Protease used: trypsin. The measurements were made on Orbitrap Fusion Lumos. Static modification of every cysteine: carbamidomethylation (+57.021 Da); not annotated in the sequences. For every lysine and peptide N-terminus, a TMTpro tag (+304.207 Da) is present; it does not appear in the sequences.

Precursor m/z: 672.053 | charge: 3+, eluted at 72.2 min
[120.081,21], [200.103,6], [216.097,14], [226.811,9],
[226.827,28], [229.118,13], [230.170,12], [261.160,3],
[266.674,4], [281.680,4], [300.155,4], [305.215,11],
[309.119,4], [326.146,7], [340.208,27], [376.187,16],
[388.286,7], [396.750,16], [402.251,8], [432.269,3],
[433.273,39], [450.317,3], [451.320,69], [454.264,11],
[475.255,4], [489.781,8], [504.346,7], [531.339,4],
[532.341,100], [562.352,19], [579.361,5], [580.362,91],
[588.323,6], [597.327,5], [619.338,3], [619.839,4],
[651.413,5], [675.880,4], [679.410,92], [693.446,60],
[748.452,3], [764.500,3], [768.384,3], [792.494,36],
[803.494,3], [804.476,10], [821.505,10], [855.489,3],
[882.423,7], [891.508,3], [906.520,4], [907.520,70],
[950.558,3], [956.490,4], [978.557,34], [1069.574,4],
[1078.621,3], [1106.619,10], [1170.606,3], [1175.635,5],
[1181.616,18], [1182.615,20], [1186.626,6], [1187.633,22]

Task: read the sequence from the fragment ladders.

Neutral mass 2013.137 Da (precursor m/z 672.053, 3+).

The y series is read from the C-terminus and starts from water plus a proton (19.018):
y1 451.320: +432.302 = K(+304.21)
y2 580.362: +129.042 = E
y3 693.446: +113.084 = L/I
y4 821.505: +128.059 = Q
Delta mass, final y ion to intact peptide (MH+): 1192.64 = a stretch that the mass alone does not identify

b ladder, starting at 1.007 for a proton, read from the N-terminus:
b1 433.273: +432.266 = Q with the terminal +304.21
b2 532.341: +99.068 = V
b3 679.410: +147.069 = F
b4 792.494: +113.084 = L/I
b5 907.520: +115.026 = D
b6 978.557: +71.037 = A
b7 1106.619: +128.062 = Q

Across the two ladders, b 1106.619 to the complement of y 821.505: 87.03 = S

The match is QVFLDAQSQLEK (calculated mass 2013.139 Da). These steps cannot tell L from I.

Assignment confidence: 99%
Annotated peaks:
b2 532.341
b3 679.410
y2 580.362
b5 907.520
y1 451.320
y3 693.446
b1 433.273
b4 792.494
b6 978.557
immonium F 120.081
y2-H2O 562.352
internal FLD 376.187
internal QS 216.097
internal LD 229.118
cleaved tag 305.215
y4 821.505
y4-NH3 804.476
b7 1106.619
y4-H2O(2+) 402.251
a2 504.346
internal AQ 200.103
a3 651.413
b8-H2O 1175.635
internal LDA 300.155
internal VFLD 475.255
y2-H2O(2+) 281.680
y4-H2O 803.494
a7 1078.621
y5-NH3 891.508
a6 950.558
a4 764.500
internal FL 261.160